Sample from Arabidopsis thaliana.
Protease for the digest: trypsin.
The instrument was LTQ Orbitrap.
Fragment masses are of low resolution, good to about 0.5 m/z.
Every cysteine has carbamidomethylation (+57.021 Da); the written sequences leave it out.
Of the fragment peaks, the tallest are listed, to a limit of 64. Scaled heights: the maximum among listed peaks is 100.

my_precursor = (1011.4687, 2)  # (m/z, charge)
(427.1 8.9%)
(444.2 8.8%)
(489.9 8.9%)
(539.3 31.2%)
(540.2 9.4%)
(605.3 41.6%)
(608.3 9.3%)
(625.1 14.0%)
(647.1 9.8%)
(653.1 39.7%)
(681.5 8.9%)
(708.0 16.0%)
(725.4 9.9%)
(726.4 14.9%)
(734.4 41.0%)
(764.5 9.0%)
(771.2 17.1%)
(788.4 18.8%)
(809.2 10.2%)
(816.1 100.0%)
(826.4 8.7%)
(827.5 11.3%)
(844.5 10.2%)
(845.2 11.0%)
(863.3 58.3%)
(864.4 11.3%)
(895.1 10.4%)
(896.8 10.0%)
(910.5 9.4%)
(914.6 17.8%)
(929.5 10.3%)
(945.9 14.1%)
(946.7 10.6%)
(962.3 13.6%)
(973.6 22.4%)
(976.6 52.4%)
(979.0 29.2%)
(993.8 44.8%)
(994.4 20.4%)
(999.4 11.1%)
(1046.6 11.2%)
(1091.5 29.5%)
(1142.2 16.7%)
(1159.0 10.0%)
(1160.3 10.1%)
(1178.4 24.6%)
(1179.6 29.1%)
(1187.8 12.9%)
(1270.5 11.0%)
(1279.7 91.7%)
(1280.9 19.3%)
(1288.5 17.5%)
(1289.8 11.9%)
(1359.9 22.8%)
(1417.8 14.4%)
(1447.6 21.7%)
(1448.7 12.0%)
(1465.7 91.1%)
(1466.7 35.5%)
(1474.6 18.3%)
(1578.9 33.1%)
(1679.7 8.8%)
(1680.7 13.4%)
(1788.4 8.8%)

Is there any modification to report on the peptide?
Modifications to report: none.

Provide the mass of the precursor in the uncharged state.
(m/z − 1.00728) × 2 = 2020.923 Da.

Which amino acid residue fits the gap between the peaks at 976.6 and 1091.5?
Spacing 114.9 -> aspartate (D), residue mass 115.0.

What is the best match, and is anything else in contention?
DNLTLWTSDLEEGGEQSK (0.99)

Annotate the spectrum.
427.1 -> b4-NH3; 444.2 -> b4; 539.3 -> b5-H2O; 605.3 -> y6; 725.4 -> b6-H2O; 726.4 -> b6-NH3; 734.4 -> y7; 826.4 -> b7-H2O; 827.5 -> b7-NH3; 844.5 -> b7; 863.3 -> y8; 864.4 -> y8 iso1; 914.6 -> b8-NH3; 976.6 -> y9; 1046.6 -> b9; 1091.5 -> y10; 1178.4 -> y11; 1270.5 -> b11-H2O; 1279.7 -> y12; 1288.5 -> b11; 1417.8 -> b12; 1447.6 -> y13-H2O; 1448.7 -> y13-H2O iso1; 1465.7 -> y13; 1466.7 -> y13 iso1; 1474.6 -> b13; 1578.9 -> y14; 1679.7 -> y15

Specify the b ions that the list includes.
b4, b7, b9, b11, b12 and b13.

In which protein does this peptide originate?
14-3-3-like protein GF14 omicron (GRF11, Q9S9Z8), residues 227 to 244; number of other genes with the same peptide: 3.

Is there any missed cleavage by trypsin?
There are none.

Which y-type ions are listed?
y6, y7, y8, y9, y10, y11, y12, y13, y14 and y15.